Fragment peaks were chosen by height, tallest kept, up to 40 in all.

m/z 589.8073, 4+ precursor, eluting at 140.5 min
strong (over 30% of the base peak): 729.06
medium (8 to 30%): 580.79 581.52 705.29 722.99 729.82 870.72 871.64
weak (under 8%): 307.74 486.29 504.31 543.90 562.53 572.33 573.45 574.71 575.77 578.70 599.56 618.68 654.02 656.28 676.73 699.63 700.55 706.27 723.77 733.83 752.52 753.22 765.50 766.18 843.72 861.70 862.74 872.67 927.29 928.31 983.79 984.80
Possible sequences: {"TAAFLLPILSQIYTDGPGEALK + a calcium ion in place of two protons (+37.947 Da) (site open)": "40%", "another sequence or form": "60%"}
Precursor neutral mass: 2355.200 Da
Annotated peaks:
mz,ion
307.74,y6 2+
504.31,b5
765.50,y14 2+
870.72,y16 2+
983.79,y18 2+

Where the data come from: Sample from Rattus norvegicus. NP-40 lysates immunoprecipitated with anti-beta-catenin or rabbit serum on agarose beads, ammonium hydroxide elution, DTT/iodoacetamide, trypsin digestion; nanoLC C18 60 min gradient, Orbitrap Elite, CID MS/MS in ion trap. Conditions of this sample: strain: A10 (ATCC CRL-1476); material: aortic vascular smooth muscle cells; medium: high glucose DMEM with 10% fetal bovine serum; treatment: rabbit serum control pull-down; extract: immunoprecipitate eluate. Cleaved with trypsin. Fragment spectra were generated by CID and measured on LTQ Orbitrap Elite. The fragment scans are low resolution (about ±0.5 m/z).